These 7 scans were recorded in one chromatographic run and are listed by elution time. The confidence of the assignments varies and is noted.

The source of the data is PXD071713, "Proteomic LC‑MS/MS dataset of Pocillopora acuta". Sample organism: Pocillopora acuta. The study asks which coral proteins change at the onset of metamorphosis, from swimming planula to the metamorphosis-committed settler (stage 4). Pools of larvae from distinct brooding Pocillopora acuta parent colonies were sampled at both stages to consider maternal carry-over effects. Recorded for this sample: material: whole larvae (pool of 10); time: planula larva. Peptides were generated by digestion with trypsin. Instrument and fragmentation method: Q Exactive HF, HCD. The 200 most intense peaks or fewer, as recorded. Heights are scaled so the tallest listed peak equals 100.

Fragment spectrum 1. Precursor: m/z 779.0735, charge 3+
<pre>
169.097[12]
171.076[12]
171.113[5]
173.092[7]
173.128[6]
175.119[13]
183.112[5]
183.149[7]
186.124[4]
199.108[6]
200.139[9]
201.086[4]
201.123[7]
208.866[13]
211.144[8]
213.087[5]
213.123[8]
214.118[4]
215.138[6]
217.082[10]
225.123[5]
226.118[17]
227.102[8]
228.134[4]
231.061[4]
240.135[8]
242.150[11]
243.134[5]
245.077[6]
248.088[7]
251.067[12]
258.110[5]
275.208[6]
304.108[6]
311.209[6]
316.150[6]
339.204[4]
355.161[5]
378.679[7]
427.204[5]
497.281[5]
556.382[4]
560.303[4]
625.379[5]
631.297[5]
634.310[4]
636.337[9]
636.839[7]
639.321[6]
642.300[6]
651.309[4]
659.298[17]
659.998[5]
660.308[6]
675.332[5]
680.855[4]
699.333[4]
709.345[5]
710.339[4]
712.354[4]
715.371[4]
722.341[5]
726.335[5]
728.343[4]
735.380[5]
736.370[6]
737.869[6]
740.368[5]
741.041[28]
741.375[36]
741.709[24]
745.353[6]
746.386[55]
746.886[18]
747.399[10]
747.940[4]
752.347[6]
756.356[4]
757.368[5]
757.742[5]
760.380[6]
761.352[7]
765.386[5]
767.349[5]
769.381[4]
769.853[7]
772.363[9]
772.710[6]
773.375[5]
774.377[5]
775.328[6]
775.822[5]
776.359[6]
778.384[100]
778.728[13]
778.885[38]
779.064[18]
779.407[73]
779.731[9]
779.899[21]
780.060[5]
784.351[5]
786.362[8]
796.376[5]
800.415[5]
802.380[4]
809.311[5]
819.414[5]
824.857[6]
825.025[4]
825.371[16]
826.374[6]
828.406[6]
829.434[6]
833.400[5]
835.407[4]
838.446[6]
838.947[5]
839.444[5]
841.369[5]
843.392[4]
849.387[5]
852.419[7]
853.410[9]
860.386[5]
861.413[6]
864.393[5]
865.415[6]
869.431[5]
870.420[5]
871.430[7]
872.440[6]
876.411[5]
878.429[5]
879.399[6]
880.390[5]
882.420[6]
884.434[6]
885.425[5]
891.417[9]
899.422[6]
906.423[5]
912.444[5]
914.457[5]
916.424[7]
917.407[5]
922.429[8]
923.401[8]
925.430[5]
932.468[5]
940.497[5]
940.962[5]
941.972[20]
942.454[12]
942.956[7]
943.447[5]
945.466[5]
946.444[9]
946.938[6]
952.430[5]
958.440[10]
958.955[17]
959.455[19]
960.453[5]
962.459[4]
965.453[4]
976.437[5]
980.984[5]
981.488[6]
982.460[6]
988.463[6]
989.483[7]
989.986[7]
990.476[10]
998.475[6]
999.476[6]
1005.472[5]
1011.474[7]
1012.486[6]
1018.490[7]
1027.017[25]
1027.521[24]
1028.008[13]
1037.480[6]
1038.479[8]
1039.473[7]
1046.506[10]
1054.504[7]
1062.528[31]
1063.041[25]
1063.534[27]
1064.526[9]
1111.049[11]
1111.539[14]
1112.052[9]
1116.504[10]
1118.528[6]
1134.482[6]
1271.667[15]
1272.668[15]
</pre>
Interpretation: unidentified

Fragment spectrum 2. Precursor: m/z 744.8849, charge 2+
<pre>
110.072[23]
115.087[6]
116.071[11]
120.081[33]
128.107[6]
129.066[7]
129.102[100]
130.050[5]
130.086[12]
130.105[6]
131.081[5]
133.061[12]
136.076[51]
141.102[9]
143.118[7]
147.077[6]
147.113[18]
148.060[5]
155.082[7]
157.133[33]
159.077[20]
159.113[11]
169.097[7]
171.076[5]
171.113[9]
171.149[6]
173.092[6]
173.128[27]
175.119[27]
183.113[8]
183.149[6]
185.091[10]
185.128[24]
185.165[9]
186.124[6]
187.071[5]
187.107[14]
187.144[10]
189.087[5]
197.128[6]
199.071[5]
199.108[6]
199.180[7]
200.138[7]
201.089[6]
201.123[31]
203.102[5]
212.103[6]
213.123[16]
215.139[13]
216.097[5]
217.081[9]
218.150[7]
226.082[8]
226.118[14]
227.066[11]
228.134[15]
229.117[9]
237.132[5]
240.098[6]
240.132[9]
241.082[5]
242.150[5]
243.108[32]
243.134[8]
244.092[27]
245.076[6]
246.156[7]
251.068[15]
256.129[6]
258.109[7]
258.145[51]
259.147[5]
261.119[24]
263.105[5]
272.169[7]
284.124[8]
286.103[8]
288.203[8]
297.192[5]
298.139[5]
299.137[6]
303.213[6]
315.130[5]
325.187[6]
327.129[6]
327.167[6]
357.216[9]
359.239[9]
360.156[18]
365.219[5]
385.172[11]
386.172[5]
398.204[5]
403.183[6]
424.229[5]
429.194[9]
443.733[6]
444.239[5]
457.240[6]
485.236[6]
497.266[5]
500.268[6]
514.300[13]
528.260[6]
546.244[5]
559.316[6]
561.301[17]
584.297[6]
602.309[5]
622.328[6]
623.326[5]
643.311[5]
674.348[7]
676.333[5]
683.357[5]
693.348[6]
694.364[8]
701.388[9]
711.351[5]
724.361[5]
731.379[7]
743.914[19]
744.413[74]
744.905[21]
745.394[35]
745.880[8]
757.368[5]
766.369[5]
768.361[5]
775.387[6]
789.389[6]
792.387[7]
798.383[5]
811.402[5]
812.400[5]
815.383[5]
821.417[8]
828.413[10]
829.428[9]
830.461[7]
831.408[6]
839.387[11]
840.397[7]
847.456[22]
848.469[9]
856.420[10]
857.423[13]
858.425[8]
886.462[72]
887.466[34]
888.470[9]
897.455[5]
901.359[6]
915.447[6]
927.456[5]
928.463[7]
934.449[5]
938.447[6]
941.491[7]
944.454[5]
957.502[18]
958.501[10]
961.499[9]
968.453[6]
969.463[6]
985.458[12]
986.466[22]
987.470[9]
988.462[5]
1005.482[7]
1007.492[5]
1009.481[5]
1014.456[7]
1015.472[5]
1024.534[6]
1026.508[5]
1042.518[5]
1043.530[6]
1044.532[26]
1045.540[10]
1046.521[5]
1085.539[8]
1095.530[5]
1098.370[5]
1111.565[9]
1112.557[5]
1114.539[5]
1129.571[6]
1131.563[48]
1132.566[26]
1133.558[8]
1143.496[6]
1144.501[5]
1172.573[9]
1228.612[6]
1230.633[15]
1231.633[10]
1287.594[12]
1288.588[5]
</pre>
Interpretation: SAVVSSAPLDSDLAR selected as M+1 - 99%
Residues whose order the peaks leave open: S1-A2, P8-L9, S11-D12
Identified fragments: y1 = 175.119; y2 = 246.156; y3 = 359.239; y5 = 561.301; y6 = 676.333; y8 = 886.462; y8^2 = 443.733; y9 = 957.502; y10 = 1044.532; y11 = 1131.563; y12 = 1230.633; b2 = 159.077; b3 = 258.145; b4 = 357.216; b7 = 602.309; y4-17 = 457.240; y11-17 = 1114.539; b3-18 = 240.132; a2 = 131.081; int. SAP = 256.129; b3 13C = 259.147; y8^2 13C = 444.239; y8 13C = 887.466; y8 13C2 = 888.470; y9 13C = 958.501; y10 13C = 1045.540; y11 13C = 1132.566; y12 13C = 1231.633

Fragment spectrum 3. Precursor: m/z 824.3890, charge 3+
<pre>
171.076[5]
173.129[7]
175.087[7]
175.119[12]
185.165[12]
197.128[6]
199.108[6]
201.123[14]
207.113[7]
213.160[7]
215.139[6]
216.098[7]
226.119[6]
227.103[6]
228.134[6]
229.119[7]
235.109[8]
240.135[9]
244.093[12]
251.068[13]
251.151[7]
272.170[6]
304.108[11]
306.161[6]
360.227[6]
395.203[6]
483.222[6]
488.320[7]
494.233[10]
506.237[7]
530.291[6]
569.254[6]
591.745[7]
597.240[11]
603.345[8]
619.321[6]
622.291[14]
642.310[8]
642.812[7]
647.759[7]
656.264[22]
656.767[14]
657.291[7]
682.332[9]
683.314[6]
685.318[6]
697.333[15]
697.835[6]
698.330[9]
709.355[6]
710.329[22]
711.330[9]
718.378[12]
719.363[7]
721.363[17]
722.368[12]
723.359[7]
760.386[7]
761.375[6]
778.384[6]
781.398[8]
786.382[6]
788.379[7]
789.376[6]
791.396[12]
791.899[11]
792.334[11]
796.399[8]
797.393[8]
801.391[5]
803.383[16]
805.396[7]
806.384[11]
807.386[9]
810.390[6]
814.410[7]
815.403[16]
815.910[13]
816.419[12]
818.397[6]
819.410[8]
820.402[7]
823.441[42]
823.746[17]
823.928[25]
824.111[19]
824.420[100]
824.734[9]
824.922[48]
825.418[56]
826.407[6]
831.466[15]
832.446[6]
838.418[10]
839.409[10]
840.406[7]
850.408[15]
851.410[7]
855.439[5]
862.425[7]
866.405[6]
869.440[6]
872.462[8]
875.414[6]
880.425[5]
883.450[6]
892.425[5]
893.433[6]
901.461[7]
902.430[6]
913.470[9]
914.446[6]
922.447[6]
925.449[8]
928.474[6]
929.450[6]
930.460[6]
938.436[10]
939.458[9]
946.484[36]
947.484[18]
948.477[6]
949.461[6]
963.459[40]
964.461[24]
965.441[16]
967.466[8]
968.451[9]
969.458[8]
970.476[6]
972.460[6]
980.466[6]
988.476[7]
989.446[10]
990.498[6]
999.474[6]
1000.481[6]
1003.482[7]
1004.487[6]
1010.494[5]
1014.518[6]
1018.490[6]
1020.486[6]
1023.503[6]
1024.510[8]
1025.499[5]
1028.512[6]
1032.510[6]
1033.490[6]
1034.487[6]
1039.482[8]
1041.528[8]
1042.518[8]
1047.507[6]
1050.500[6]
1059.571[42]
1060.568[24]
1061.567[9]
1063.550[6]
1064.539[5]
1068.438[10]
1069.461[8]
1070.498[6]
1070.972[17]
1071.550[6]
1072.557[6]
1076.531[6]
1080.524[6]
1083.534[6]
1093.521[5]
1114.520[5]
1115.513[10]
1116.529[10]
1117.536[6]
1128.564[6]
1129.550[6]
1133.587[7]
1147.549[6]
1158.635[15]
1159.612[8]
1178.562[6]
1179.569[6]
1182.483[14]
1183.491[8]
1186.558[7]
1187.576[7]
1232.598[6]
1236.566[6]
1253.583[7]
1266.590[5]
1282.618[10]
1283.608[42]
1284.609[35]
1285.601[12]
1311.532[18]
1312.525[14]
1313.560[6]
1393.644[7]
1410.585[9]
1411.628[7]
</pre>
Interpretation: LGDHAGAVEDCNEVLDLDDKNVK selected as M+2 - 90%
Identified fragments: y3 = 360.227; y4 = 488.320; y5 = 603.345; y6 = 718.378; y7 = 831.466; y8 = 946.484; y9 = 1059.571; y9^2 = 530.291; y10 = 1158.635; y14^2 = 810.390; y18^2 = 988.476; y22^2 = 1178.562; b5 = 494.233; b7 = 622.291; b8 = 721.363; b9 = 850.408; b10 = 965.441; b10^2 = 483.222; b11 = 1068.438; b12 = 1182.483; b12^2 = 591.745; b13 = 1311.532; b13^2 = 656.264; b14 = 1410.585; y8-18 = 928.474; y8-17 = 929.450; y14-18^2 = 801.391; y15-17^2 = 866.405; b13-17^2 = 647.759; int. GAV = 228.134; b13^2 13C = 656.767; b8 13C = 722.368; b9 13C = 851.410; y8-17 13C = 930.460; y8 13C = 947.484; y9 13C = 1060.568; y9 13C2 = 1061.567; b12 13C = 1183.491; b13 13C = 1312.525

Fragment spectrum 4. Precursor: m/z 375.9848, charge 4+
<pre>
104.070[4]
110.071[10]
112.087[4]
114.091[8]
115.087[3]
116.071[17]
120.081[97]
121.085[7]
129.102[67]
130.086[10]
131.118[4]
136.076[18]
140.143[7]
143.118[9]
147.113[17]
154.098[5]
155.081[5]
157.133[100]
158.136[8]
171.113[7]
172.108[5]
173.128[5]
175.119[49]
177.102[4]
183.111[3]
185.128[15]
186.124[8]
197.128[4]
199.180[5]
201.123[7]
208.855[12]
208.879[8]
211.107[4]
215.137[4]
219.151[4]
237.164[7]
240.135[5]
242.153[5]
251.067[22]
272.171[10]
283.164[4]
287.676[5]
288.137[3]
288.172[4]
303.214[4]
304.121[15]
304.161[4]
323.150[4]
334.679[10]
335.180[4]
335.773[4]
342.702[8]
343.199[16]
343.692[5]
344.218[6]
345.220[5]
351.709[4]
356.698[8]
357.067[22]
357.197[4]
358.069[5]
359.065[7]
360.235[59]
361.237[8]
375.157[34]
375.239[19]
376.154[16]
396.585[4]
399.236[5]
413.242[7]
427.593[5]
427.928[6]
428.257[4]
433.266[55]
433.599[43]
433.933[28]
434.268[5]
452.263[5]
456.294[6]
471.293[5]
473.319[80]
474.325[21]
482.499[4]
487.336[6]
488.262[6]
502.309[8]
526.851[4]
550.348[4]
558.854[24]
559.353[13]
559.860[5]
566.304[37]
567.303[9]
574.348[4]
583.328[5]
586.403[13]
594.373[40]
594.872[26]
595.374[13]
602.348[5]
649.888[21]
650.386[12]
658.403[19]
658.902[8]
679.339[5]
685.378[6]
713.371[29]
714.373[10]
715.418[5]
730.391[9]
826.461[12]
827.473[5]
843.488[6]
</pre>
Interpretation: AIQAIRNFLIGKR selected as M+1 - 99%
From protein: NADH dehydrogenase [ubiquinone] 1 alpha subcomplex subunit 7 (PMEA_00029715, A0AAU9XRU3)
Residues whose order the peaks leave open: A1-I2, R6-F8
Identified fragments: y1 = 175.119; y2 = 303.214; y3 = 360.235; y4 = 473.319; y4^2 = 237.164; y5 = 586.403; y8^2 = 502.309; y9^2 = 558.854; y10^2 = 594.373; y10^3 = 396.585; y11^2 = 658.403; b2 = 185.128; y3-17^2 = 172.108; y4-17 = 456.294; y11-17^2 = 649.888; a2 = 157.133; int. IG-28 = 143.118; int. IG = 171.113; int. GK = 186.124; R-17 immonium = 112.087; F immonium = 120.081; F immonium 13C = 121.085; a2 13C = 158.136; y3 13C = 361.237; y4 13C = 474.325; y9^2 13C = 559.353; y9^2 13C2 = 559.860; y10^2 13C = 594.872; y10^2 13C2 = 595.374; y11-17^2 13C = 650.386; y11^2 13C = 658.902

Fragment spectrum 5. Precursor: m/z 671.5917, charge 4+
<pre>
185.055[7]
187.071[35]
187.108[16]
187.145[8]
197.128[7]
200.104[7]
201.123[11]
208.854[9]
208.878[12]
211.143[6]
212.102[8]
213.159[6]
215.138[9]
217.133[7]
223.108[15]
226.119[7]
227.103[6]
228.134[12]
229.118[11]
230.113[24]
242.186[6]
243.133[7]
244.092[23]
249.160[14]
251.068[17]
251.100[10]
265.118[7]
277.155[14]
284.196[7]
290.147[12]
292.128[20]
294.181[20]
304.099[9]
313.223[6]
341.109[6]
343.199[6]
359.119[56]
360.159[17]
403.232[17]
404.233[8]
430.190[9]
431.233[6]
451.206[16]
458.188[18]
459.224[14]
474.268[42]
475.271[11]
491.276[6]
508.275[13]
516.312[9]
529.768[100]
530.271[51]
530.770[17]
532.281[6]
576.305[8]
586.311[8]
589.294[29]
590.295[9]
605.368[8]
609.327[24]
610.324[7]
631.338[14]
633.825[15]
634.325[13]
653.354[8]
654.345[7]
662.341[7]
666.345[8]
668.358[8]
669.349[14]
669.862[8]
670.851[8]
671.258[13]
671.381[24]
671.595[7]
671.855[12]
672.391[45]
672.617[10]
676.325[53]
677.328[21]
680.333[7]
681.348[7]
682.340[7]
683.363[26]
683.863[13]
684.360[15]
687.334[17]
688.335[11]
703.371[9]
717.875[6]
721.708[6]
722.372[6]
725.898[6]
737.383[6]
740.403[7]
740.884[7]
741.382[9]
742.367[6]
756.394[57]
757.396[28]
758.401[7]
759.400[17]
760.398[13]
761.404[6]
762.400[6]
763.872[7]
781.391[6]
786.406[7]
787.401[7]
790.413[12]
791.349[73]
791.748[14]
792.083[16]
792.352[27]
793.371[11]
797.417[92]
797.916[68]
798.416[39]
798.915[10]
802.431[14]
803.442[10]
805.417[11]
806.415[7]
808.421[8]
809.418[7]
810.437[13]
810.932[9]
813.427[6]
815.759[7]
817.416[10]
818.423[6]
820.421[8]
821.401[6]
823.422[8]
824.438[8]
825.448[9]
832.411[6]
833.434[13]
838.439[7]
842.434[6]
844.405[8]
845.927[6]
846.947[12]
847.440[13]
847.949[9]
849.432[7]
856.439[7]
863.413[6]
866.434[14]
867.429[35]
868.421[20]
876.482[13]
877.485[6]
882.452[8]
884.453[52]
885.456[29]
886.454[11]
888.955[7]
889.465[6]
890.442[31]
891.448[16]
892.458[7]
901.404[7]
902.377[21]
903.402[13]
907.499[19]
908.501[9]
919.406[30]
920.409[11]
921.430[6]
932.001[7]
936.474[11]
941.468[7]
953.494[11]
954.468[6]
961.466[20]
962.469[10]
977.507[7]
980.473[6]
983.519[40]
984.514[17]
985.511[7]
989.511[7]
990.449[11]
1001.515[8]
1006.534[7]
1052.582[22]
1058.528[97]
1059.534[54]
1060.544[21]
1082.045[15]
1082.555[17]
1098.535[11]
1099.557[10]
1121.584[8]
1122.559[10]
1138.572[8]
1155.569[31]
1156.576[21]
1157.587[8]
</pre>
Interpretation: TQLEAHKVPFDVIDVAQDSDALDR selected as M+1 - 99%
Residues whose order the peaks leave open: T1-Q2, E4-H6, P9-F10, I13-D14, D23-R24
Identified fragments: y2 = 290.147; y3 = 403.232; y4 = 474.268; y5 = 589.294; y6 = 676.325; y7 = 791.349; y8 = 919.406; y9 = 990.449; b2 = 230.113; b3 = 343.199; b6 = 680.333; b7 = 808.421; b8 = 907.499; b10^2 = 576.305; b11^2 = 633.825; b12^2 = 683.363; b14^2 = 797.417; b15^2 = 846.947; b17^3 = 631.338; y8-18 = 901.404; y8-17 = 902.377; y8-18^2 = 451.206; b2-18 = 212.102; b7-18 = 790.413; b15-17^2 = 838.439; int. VPFD = 459.224; int. PFDVID = 687.334; y3 13C = 404.233; y4 13C = 475.271; y5 13C = 590.295; b11^2 13C = 634.325; y6 13C = 677.328; b12^2 13C = 683.863; b12^2 13C2 = 684.360; int. PFDVID 13C = 688.335; y7 13C = 792.352; b14^2 13C = 797.916; b14^2 13C2 = 798.416; b14^2 13C3 = 798.915; b7 13C = 809.418; b8 13C = 908.501; y8 13C = 920.409

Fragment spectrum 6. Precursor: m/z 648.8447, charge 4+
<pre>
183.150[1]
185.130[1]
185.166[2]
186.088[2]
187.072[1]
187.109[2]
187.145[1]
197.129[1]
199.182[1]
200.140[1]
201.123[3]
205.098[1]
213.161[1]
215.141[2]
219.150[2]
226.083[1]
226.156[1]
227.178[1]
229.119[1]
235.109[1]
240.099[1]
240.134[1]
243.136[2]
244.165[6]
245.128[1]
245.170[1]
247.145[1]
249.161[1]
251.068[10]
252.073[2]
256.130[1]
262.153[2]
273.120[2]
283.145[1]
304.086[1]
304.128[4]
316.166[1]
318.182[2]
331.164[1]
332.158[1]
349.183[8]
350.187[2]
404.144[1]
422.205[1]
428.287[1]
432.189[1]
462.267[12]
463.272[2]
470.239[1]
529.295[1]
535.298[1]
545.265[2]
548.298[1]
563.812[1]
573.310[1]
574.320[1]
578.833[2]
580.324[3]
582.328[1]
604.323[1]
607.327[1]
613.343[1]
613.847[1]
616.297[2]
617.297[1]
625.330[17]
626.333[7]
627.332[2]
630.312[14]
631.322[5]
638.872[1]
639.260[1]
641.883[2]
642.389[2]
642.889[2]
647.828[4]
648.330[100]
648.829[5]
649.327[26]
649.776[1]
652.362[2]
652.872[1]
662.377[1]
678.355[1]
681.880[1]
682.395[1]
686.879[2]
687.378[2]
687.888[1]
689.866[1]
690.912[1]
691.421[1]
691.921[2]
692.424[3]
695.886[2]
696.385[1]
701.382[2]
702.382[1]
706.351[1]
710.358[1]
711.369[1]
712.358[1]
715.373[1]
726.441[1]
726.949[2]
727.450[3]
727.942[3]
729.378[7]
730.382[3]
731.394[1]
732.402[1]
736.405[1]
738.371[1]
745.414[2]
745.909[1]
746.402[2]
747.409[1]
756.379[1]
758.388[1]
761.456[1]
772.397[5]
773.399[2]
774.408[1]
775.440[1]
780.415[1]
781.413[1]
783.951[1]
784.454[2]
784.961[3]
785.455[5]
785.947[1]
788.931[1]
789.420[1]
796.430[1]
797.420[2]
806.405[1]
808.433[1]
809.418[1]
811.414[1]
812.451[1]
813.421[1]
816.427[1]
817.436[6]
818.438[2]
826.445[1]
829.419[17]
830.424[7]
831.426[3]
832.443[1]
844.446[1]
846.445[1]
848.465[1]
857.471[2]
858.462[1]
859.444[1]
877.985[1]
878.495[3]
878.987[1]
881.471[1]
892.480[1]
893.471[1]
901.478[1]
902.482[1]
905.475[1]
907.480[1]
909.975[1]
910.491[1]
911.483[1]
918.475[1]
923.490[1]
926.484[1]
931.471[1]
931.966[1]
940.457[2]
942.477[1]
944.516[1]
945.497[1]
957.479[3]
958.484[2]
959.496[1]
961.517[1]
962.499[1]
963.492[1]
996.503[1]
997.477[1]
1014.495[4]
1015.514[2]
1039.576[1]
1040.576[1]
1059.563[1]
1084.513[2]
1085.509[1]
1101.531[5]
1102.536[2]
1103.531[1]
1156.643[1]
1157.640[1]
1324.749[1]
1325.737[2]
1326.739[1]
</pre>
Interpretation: KSDVDAIKSLVFSVSGQGFYLSSR selected as M+2 - 99%
Residues whose order the peaks leave open: K1-D3, V4-D5, S23-R24
Identified fragments: y2 = 262.153; y3 = 349.183; y4 = 462.267; y5 = 625.330; y6 = 772.397; y7 = 829.419; y8 = 957.479; y9 = 1014.495; y10 = 1101.531; b3 = 331.164; b5 = 545.265; b6 = 616.297; b7 = 729.378; b8 = 857.471; b9 = 944.516; b10^2 = 529.295; b11 = 1156.643; b11^2 = 578.833; b12^2 = 652.362; b13^2 = 695.886; b14^2 = 745.414; b15^2 = 788.931; b16^2 = 817.436; b17^2 = 881.471; b18^2 = 909.975; b20^3 = 710.358; y2-17 = 245.128; y3-17 = 332.158; y5-18 = 607.327; y7-18 = 811.414; y8-17 = 940.457; y8-18^2 = 470.239; y9-18 = 996.503; y9-17 = 997.477; y10-17 = 1084.513; y14-18^2 = 758.388; b7-18 = 711.369; b7-17 = 712.358; b9-18 = 926.484; b10-18 = 1039.576; b10-17 = 1040.576; b13-18^2 = 686.879; b14-18^2 = 736.405; b15-17^2 = 780.415; b16-18^2 = 808.433; b18-17^2 = 901.478; a7 = 701.382; int. AI = 185.130; int. LV-28 = 185.166; int. GQ = 186.088; int. DA = 187.072; int. SV = 187.109; int. SL = 201.123; int. GF = 205.098; int. LV = 213.161; int. VF-28 = 219.150; int. FS = 235.109; int. VF = 247.145; int. SGQ = 273.120; int. KSLV = 428.287; y3 13C = 350.187; y4 13C = 463.272; b6 13C = 617.297; y5 13C = 626.333; y5 13C2 = 627.332; b13-18^2 13C = 687.378; b13^2 13C = 696.385; a7 13C = 702.382; b7 13C = 730.382; b14^2 13C = 745.909; y6 13C = 773.399; y6 13C2 = 774.408; y7 13C = 830.424; y7 13C2 = 831.426; y8 13C = 958.484; y10-17 13C = 1085.509; y10 13C = 1102.536; y10 13C2 = 1103.531; b11 13C = 1157.640

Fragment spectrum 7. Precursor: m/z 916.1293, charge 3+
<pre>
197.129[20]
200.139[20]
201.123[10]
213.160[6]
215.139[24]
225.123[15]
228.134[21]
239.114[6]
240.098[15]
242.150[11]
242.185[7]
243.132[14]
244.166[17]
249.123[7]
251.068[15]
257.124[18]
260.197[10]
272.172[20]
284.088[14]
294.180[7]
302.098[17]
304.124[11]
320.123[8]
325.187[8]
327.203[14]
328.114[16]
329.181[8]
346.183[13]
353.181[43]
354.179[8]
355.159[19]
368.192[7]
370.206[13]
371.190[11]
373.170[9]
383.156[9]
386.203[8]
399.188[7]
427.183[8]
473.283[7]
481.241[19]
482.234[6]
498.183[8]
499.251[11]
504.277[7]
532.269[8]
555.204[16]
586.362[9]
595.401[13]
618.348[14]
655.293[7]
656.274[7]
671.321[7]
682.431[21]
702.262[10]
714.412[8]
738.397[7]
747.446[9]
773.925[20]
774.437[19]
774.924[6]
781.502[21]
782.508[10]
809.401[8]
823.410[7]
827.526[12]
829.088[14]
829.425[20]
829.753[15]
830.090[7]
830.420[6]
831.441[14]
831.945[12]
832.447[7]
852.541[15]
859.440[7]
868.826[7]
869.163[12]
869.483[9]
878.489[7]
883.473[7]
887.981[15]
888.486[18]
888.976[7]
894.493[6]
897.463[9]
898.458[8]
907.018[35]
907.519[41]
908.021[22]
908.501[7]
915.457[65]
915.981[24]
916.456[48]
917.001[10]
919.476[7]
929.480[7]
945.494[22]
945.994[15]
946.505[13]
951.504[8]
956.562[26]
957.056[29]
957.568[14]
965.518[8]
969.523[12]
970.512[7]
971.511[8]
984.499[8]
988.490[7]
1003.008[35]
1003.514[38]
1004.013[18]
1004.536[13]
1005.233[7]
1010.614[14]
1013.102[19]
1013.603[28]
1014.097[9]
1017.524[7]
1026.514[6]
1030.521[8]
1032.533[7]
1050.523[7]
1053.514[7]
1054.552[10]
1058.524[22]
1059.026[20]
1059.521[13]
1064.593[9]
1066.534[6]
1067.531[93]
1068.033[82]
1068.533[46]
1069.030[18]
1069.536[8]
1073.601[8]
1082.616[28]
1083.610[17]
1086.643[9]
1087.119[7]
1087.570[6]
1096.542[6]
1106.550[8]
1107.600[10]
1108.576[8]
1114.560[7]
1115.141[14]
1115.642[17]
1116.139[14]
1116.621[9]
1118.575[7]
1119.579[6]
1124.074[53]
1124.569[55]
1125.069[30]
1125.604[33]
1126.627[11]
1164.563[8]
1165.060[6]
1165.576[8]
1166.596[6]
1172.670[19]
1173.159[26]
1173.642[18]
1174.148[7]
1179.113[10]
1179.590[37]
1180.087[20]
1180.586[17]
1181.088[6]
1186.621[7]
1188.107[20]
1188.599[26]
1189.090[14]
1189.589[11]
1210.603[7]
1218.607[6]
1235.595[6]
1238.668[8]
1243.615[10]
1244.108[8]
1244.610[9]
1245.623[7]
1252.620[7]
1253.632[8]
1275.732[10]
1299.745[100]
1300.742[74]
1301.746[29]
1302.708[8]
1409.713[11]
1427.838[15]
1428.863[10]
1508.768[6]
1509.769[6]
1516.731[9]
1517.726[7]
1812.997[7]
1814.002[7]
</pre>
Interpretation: ELQQIEDDLDAAESRLSTITEQLK selected as M+1 - 99%
From protein: Tropomyosin (pdam_00000811, A0A3M6TVE0)
Residues whose order the peaks leave open: E1-L2, A11-E13, S14-I19, T20-Q22, L23-K24
Identified fragments: y2 = 260.197; y5 = 618.348; y11 = 1275.732; y14^2 = 773.925; y15^2 = 831.441; y16^2 = 887.981; y17^2 = 945.494; y18^2 = 1003.008; y19^2 = 1067.531; y20^2 = 1124.074; y21^2 = 1188.107; b2 = 243.132; b3 = 371.190; b4 = 499.251; b22^2 = 1243.615; y2-18 = 242.185; y6-17 = 714.412; y19-18^2 = 1058.524; b2-18 = 225.123; b3-18 = 353.181; b4-18 = 481.241; b20-17^2 = 1106.550; a2 = 215.139; y15^2 13C = 831.945; y15^2 13C2 = 832.447; y16^2 13C = 888.486; y17^2 13C = 945.994; y18^2 13C = 1003.514; y18^2 13C2 = 1004.013; y19-18^2 13C = 1059.026; y19-18^2 13C2 = 1059.521; y19^2 13C = 1068.033; y19^2 13C2 = 1068.533; y19^2 13C3 = 1069.030; y20^2 13C = 1124.569; y20^2 13C2 = 1125.069; y21^2 13C = 1188.599; y21^2 13C2 = 1189.090; y21^2 13C3 = 1189.589; b22^2 13C = 1244.108; b22^2 13C2 = 1244.610